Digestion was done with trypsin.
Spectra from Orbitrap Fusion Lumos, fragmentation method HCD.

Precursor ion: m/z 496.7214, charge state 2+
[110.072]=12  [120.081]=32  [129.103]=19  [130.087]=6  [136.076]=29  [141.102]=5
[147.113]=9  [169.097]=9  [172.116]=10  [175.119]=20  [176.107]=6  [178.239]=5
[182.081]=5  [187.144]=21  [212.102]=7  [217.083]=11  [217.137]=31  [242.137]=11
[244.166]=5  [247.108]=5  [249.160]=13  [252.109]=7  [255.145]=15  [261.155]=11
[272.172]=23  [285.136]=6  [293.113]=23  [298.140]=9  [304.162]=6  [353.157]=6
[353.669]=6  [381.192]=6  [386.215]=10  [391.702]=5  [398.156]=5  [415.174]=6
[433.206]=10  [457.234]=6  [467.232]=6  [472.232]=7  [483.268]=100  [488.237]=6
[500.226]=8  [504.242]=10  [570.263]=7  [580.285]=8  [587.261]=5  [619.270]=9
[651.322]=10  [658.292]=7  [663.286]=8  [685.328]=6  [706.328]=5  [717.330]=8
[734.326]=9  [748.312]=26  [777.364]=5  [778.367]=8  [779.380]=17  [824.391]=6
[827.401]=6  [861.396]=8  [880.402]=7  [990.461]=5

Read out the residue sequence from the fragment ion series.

Precursor m/z 496.7214, charge 2+, neutral mass 991.428 Da.

From the C-terminus, the y series, with water plus one proton (19.018) as its origin:
y1 175.119: +156.101 = R
y2 304.162: +129.043 = E
y3 433.206: +129.044 = E
y4 504.242: +71.036 = A
y5 619.270: +115.028 = D
y6 748.312: +129.042 = E
y7 861.396: +113.084 = L/I
What is left from the last y ion to MH+: 131.04 = M

MIEDAEER, calculated mass 991.428 Da, is the peptide that was matched. Note that the steps do not separate L from I.

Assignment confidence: near certain, 99%
Marked peaks: 175.119 [y1], 217.137 [a2], 304.162 [y2], 433.206 [y3], 504.242 [y4], 619.270 [y5], 748.312 [y6], 861.396 [y7]